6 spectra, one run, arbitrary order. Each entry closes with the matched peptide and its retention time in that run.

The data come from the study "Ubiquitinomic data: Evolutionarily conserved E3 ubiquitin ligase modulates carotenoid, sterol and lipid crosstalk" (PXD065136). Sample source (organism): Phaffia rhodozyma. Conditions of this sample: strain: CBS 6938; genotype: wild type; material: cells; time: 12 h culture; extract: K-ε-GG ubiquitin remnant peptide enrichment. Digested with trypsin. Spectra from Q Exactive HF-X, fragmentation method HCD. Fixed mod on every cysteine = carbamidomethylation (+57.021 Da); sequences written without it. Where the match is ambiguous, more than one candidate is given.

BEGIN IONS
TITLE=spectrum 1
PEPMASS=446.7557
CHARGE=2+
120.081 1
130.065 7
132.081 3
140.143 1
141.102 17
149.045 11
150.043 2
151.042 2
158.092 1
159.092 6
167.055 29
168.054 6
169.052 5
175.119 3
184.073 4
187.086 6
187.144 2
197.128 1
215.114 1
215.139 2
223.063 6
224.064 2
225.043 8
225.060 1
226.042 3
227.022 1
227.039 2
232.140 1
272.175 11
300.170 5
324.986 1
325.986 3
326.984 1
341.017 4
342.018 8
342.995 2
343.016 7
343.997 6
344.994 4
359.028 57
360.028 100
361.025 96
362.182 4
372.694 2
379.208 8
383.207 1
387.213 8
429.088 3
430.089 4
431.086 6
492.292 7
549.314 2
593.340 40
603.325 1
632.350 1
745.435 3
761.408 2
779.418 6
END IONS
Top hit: LWTIFGR, 99%
Peak assignments: y1 at 175.119 | y2 at 232.140 | y3 at 379.208 | y4 at 492.292 | y5 at 593.340 | y6 at 779.418 | b2 at 300.170 | y1-NH3 at 158.092 | y2-NH3 at 215.114 | y3-NH3 at 362.182 | y6-H2O at 761.408 | b3-H2O at 383.207 | a2 at 272.175 | immonium F at 120.081 | immonium W at 159.092
Retention time: 86.4 min

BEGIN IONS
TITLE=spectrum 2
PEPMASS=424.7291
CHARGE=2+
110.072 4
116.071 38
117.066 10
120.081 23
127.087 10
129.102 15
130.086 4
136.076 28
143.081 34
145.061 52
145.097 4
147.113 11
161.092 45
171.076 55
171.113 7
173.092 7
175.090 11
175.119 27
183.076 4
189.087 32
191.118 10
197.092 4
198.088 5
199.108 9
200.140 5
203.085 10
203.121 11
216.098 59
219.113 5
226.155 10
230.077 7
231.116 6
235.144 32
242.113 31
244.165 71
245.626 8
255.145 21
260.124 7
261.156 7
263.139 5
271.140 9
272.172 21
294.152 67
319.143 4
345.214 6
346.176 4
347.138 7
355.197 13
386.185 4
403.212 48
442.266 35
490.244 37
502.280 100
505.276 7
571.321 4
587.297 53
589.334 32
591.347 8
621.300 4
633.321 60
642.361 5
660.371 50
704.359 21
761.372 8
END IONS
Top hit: STAFPTPK, 99%
Peak assignments: y1 at 147.113 | y2 at 244.165 | y3 at 345.214 | y4 at 442.266 | y5 at 589.334 | y6 at 660.371 | b2 at 189.087 | b3 at 260.124 | y1-H2O at 129.102 | y1-NH3 at 130.086 | y2-H2O at 226.155 | y5-H2O at 571.321 | y6-H2O at 642.361 | b2-H2O at 171.076 | b3-H2O at 242.113 | a2 at 161.092 | int FPT at 346.176 | immonium F at 120.081
Probably co-isolated: SGAMVMPR [z=2] - b2 at 145.061 | y1 at 175.119 | b3 at 216.098 | y2 at 272.172 | b4 at 347.138 | y3 at 403.212 | y4 at 502.280 | y5 at 633.321 | y6 at 704.359
Retention time: 32.2 min

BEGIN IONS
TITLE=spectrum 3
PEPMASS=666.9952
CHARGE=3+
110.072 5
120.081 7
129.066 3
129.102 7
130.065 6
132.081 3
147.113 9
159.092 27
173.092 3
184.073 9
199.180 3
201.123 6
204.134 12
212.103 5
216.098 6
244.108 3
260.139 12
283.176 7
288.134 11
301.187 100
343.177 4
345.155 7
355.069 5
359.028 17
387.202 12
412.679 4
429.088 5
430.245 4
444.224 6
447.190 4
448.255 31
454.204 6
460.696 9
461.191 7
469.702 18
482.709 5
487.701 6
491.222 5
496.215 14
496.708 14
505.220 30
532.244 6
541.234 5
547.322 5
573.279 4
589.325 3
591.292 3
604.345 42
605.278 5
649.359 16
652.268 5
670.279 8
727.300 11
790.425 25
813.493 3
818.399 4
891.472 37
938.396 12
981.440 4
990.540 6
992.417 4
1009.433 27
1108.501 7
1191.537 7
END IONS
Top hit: TNTHSEGPNAVTWGVFPGK, 99%
Peak assignments: y1 at 147.113 | y2 at 204.134 | y3 at 301.187 | y4 at 448.255 | y5 at 547.322 | y6 at 604.345 | y7 at 790.425 | y8 at 891.472 | y9 at 990.540 | b2 at 216.098 | b4 at 454.204 | b5 at 541.234 | b6 at 670.279 | b7 at 727.300 | b8++ at 412.679 | b9 at 938.396 | b9++ at 469.702 | b10 at 1009.433 | b10++ at 505.220 | b11 at 1108.501 | b12++ at 605.278 | y1-H2O at 129.102 | y3-H2O at 283.176 | y4-H2O at 430.245 | y7-NH3++ at 387.202 | b6-H2O at 652.268 | b9-H2O++ at 460.696 | b9-NH3++ at 461.191 | b10-H2O++ at 496.215 | b10-NH3++ at 496.708 | b12-H2O at 1191.537 | a10 at 981.440 | int VT at 201.123 | int PN at 212.103 | int WG at 244.108 | int TW-CO at 260.139 | int TW at 288.134 | int WGV at 343.177 | int TWG at 345.155 | int VTWG at 444.224 | immonium H at 110.072 | immonium F at 120.081 | immonium W at 159.092
Retention time: 73.6 min

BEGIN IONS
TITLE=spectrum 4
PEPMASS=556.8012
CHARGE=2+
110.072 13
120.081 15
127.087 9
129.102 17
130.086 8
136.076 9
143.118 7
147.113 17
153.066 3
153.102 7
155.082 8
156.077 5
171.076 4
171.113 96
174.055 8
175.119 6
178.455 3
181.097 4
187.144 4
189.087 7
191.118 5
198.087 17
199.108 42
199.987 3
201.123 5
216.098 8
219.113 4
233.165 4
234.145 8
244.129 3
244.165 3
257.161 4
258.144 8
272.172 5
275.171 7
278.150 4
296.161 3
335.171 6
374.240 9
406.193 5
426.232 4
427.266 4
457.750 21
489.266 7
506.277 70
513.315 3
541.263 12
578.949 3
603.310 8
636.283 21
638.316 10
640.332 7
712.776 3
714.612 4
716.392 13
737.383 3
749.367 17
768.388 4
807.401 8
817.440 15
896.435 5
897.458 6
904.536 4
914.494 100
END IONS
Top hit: TPPTLNDVQK, 99%
Peak assignments: y1 at 147.113 | y2 at 275.171 | y3 at 374.240 | y4 at 489.266 | y5 at 603.310 | y6 at 716.392 | y7 at 817.440 | y8 at 914.494 | y8++ at 457.750 | y9++ at 506.277 | b2 at 199.108 | b3 at 296.161 | y1-H2O at 129.102 | y1-NH3 at 130.086 | y2-H2O at 257.161 | y2-NH3 at 258.144 | b2-H2O at 181.097 | b3-H2O at 278.150 | a2 at 171.113 | int PTLN at 426.232 | int PTLND at 541.263 | int PPTLND at 638.316 | int PTLNDV at 640.332
Retention time: 33.7 min

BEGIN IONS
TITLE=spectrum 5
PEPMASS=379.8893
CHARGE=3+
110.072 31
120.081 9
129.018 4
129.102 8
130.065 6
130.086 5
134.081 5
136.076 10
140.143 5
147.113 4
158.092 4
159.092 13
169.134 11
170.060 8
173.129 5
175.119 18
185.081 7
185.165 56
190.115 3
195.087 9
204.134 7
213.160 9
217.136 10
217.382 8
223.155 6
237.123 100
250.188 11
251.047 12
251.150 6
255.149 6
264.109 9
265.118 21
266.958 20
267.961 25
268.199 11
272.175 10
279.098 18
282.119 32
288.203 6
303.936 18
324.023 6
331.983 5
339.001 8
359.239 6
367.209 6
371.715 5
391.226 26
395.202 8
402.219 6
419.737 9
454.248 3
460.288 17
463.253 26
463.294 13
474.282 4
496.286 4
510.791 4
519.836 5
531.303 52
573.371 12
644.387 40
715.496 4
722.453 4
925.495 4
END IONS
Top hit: VISGHLGWIR, 99%
Peak assignments: y1 at 175.119 | y2 at 288.203 | y3 at 474.282 | y4 at 531.303 | y5 at 644.387 | y6++ at 391.226 | y7++ at 419.737 | y8 at 925.495 | y8++ at 463.253 | b2 at 213.160 | y1-NH3 at 158.092 | y8-H2O++ at 454.248 | y9-H2O++ at 510.791 | a2 at 185.165 | int SGH-H2O at 264.109 | int SGH at 282.119 | int ISGH at 395.202 | immonium H at 110.072 | immonium W at 159.092
Retention time: 61.5 min

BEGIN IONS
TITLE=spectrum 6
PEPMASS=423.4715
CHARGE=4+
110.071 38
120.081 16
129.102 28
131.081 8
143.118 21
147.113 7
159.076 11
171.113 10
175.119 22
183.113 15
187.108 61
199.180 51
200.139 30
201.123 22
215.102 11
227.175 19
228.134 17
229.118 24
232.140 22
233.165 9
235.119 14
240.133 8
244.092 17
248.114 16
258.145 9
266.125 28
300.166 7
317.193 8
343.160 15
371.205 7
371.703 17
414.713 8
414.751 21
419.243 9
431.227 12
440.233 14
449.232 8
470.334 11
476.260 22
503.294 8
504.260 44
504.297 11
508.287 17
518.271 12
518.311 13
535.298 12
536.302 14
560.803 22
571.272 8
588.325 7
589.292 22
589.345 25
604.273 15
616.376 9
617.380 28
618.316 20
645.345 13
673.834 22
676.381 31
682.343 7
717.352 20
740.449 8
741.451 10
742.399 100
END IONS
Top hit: IDVQDIGAHPHSFVR, 99%
Peak assignments: y1 at 175.119 | y4 at 508.287 | y5 at 645.345 | y6 at 742.399 | y6++ at 371.703 | y7++ at 440.233 | y9++ at 504.260 | y10++ at 560.803 | y11++ at 618.316 | y12++ at 682.343 | b2 at 229.118 | b5 at 571.272 | y7-H2O++ at 431.227 | y12-NH3++ at 673.834 | a2 at 201.123 | int GAH at 266.125 | int DVQ at 343.160 | immonium H at 110.071 | immonium F at 120.081
Retention time: 58.8 min